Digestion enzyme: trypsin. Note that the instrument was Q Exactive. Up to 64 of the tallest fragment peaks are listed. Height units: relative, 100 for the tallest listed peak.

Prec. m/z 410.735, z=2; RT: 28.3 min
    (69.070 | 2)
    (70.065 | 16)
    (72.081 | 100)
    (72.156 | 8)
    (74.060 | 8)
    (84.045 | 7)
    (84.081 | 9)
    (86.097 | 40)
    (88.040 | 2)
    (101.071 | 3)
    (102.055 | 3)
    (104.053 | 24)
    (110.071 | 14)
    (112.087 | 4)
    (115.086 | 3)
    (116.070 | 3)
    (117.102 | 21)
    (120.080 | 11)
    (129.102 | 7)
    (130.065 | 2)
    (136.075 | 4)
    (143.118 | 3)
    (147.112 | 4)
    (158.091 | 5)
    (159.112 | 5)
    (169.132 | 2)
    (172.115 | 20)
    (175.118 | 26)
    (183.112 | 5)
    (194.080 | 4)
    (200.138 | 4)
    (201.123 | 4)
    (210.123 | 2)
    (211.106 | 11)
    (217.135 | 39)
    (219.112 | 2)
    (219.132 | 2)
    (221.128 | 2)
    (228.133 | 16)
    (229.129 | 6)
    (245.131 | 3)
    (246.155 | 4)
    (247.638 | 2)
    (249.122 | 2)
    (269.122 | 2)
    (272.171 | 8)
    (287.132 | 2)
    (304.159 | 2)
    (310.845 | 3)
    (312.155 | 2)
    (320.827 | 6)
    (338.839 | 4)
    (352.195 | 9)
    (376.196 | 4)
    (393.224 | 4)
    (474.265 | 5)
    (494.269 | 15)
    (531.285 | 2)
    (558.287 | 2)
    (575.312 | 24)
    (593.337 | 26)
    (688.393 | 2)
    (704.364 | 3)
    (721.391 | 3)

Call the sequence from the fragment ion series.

Precursor record: m/z 410.735 | charge 2+ | neutral mass 819.455 Da.

y series, read from the C-terminus, beginning at water plus a proton (19.018):
y1 175.118: +156.100 = R
y2 246.155: +71.037 = A
y3 393.224: +147.069 = F
y4 494.269: +101.045 = T
y5 593.337: +99.068 = V
y6 721.391: +128.054 = Q
Spacing between the final y ion and MH+: 99.07 = V

b ions: N-terminus first, starting mass one proton (1.007):
b2 228.133: +227.126 = perhaps A + R, or L/I + N, or Q + V (order unknown)
b 575.312: +347.179 = an open gap
Last b ion to whole peptide (MH+, less water): 227.14 = perhaps A + R, or L/I + N, or Q + V (order unknown)

The spectrum is assigned to VQVTFAR, calculated mass 819.460 Da.

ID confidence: 99%
Fragment matches: 72.081 imm. V; 74.060 imm. T; 84.045 imm. Q-NH3; 101.071 imm. Q; 112.087 imm. R-NH3; 120.080 imm. F; 158.091 y1-NH3+; 175.118 y1+; 183.112 VT-H2O internal; 200.138 a2+; 201.123 VT internal; 210.123 b2-H2O+; 211.106 b2-NH3+; 219.112 FA internal; 221.128 TF-CO internal; 228.133 b2+; 229.129 y2-NH3+; 246.155 y2+; 247.638 y4++; 249.122 TF internal; 352.195 y6-H2O++; 376.196 y3-NH3+; 393.224 y3+; 494.269 y4+; 558.287 b5-NH3+; 575.312 b5+; 593.337 y5+; 704.364 y6-NH3+; 721.391 y6+